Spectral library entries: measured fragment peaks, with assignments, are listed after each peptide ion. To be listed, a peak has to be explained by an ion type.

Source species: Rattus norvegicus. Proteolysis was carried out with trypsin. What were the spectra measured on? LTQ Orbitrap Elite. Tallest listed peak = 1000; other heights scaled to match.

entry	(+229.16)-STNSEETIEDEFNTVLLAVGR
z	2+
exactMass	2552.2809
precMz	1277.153
• 230.170:1000 = whole tag
• 1218.682:759 = y11
• 1268.641:728 = p-NH3++
• 978.458:563 = b7
• 877.408:555 = b6
• 317.202:489 = b1
• 748.369:479 = b5
• 175.119:461 = y1
• 1335.615:382 = b10
• 532.294:380 = b3
• 628.413:378 = y6
• 418.250:370 = b2
• 1089.643:365 = y10
• 1091.542:344 = b8
• 619.325:342 = b4
• 1333.712:342 = y12
• 1268.144:335 = p-H2O++
• 402.246:320 = y4
• 515.331:298 = y5
• 1676.888:291 = y15
• 1575.845:281 = y14
• 1220.582:241 = b9
• 331.208:233 = y3
• 232.140:208 = y2
• 591.329:191 = a4
• 720.372:187 = a5
• 504.297:177 = a3
• 727.483:176 = y7
• 289.207:165 = a1
• 390.253:149 = a2
• 120.081:138 = immonium F
• 215.114:137 = y2-NH3
Confidence: very strong